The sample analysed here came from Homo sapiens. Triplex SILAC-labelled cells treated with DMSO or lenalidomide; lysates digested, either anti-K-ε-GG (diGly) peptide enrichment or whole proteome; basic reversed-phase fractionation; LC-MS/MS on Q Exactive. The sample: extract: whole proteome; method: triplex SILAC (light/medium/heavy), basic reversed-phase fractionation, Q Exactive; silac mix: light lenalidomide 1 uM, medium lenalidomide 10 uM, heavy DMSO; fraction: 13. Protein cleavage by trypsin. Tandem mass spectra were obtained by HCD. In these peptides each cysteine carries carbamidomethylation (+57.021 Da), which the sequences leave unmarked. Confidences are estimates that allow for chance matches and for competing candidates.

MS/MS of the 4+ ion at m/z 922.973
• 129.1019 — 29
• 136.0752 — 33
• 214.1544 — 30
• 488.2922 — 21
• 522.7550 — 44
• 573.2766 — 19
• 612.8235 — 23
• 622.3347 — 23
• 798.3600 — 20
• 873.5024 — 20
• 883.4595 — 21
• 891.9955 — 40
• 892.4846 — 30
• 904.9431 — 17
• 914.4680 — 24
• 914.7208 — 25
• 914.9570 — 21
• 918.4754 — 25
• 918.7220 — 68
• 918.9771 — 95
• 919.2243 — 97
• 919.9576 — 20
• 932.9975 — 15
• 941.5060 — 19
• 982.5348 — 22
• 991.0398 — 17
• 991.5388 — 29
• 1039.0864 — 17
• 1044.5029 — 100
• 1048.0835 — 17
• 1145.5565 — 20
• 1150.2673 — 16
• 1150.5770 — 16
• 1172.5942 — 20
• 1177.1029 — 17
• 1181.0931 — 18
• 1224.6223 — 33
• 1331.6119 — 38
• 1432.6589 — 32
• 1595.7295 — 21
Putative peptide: QIGKQEGGPFKAPTIETVVLYTGETPSEQDQGKR
Probability correct: 90%
Modifications: none; Molecular formula: C161H258N44O55; Calculated monoisotopic mass: 3687.8744 Da; Matched intensity: 69%; Species: Homo sapiens; Observed mass: 3687.863 Da
Peak annotations: imm. Y = 136.0752 | a2 = 214.1544 | y4 = 488.2922 | y9^2 = 522.7550 | y10^2 = 573.2766 | b12-NH3^2 = 612.8235 | y14^2 = 798.3600 | b17-NH3^2 = 883.4595 | parent-H2O^4 = 918.4754 | parent-NH3^4 = 918.7220 | parent-NH3^4 isotope = 918.9771 | parent-NH3^4 2nd isotope = 919.2243 | b18-NH3^2 = 932.9975 | b18^2 = 941.5060 | b19-NH3^2 = 982.5348 | b19^2 = 991.0398 | b19^2 isotope = 991.5388 | y9 = 1044.5029 | y10 = 1145.5565 | y22^2 = 1224.6223 | y12 = 1331.6119 | y13 = 1432.6589 | y14 = 1595.7295